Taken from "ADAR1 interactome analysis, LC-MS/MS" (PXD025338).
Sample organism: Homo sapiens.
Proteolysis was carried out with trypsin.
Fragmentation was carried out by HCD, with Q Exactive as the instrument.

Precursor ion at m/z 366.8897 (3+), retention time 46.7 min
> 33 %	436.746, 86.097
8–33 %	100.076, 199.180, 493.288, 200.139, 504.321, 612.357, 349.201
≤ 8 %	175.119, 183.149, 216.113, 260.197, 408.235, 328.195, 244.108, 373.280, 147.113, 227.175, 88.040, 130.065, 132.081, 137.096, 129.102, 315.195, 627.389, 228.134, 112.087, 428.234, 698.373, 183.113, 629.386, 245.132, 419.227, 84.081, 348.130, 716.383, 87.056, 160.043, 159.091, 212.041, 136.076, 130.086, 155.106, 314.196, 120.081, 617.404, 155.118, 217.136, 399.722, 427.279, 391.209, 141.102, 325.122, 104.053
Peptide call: LIGWGQIRR
Confidence: confident
Formula: C50H83N17O11; Error: +1.3 ppm; Bonds covered: 5 of 8; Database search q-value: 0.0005; Residues the ladder does not order: G5-R8
What each peak is: 175.119 (y1) | 629.386 (y5) | 315.195 (y5²⁺) | 408.235 (y6²⁺) | 436.746 (y7²⁺) | 493.288 (y8²⁺) | 227.175 (b2) | 314.196 (y2-NH3) | 427.279 (y3-NH3) | 612.357 (y5-NH3) | 399.722 (y6-NH3²⁺) | 428.234 (y7-NH3²⁺) | 199.180 (a2) | 216.113 (internal GW-CO) | 244.108 (internal GW) | 86.097 (imm(L/I)) | 112.087 (imm(R-NH3)) | 159.091 (imm(W))